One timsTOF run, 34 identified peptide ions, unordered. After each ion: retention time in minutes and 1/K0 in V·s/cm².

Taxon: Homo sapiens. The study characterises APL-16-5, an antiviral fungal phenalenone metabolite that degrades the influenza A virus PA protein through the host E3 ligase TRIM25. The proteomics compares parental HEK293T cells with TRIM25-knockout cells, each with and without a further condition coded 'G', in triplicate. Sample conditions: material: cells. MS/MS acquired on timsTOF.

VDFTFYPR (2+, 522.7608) RT 55.5 min; 1/K0 = 0.864
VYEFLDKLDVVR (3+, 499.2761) RT 64.4 min; 1/K0 = 0.824
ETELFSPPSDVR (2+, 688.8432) RT 46.0 min; 1/K0 = 0.968
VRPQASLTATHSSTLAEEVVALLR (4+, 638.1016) RT 77.8 min; 1/K0 = 0.837
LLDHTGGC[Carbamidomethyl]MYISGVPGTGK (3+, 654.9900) RT 45.1 min; 1/K0 = 0.864
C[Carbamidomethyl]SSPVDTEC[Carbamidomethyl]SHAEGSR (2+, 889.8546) RT 8.7 min; 1/K0 = 1.082
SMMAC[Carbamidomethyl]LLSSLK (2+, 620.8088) RT 75.6 min; 1/K0 = 0.953
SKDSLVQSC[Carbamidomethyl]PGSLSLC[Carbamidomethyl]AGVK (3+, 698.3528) RT 42.3 min; 1/K0 = 0.901
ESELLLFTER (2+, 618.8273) RT 63.7 min; 1/K0 = 0.938
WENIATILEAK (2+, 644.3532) RT 70.9 min; 1/K0 = 0.955
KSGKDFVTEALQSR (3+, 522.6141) RT 33.0 min; 1/K0 = 0.805
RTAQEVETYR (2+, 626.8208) RT 8.8 min; 1/K0 = 0.940
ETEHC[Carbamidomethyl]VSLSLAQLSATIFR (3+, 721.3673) RT 82.0 min; 1/K0 = 1.004
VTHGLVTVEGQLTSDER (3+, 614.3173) RT 35.7 min; 1/K0 = 0.868
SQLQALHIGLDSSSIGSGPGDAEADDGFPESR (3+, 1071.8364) RT 63.5 min; 1/K0 = 1.055
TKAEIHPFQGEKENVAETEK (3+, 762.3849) RT 16.0 min; 1/K0 = 0.977
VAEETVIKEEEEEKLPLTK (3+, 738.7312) RT 40.4 min; 1/K0 = 0.981
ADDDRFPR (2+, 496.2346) RT 11.2 min; 1/K0 = 0.852
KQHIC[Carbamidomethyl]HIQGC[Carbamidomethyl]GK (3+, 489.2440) RT 6.6 min; 1/K0 = 0.772
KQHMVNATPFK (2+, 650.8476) RT 13.1 min; 1/K0 = 0.965
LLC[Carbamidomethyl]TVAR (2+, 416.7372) RT 19.0 min; 1/K0 = 0.779
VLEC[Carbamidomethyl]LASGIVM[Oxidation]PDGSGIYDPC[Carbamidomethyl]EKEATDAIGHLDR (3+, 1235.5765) RT 68.0 min; 1/K0 = 1.159
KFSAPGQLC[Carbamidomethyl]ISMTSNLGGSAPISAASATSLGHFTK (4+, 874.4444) RT 68.2 min; 1/K0 = 1.106
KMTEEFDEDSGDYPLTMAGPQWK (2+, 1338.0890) RT 61.5 min; 1/K0 = 1.348
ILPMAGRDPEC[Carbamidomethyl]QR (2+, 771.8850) RT 23.0 min; 1/K0 = 1.063
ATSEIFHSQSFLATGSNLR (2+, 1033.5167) RT 51.9 min; 1/K0 = 1.213
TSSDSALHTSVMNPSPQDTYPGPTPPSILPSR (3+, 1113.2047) RT 59.6 min; 1/K0 = 1.068
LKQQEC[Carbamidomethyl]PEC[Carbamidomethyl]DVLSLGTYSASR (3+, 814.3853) RT 48.5 min; 1/K0 = 0.960
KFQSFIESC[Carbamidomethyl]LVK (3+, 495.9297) RT 50.0 min; 1/K0 = 0.782
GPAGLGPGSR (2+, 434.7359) RT 12.4 min; 1/K0 = 0.765
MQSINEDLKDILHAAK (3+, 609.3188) RT 61.0 min; 1/K0 = 0.877
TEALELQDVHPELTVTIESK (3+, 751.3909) RT 61.9 min; 1/K0 = 0.929
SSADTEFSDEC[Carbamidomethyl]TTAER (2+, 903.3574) RT 20.5 min; 1/K0 = 1.071
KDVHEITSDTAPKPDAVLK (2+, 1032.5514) RT 24.9 min; 1/K0 = 1.211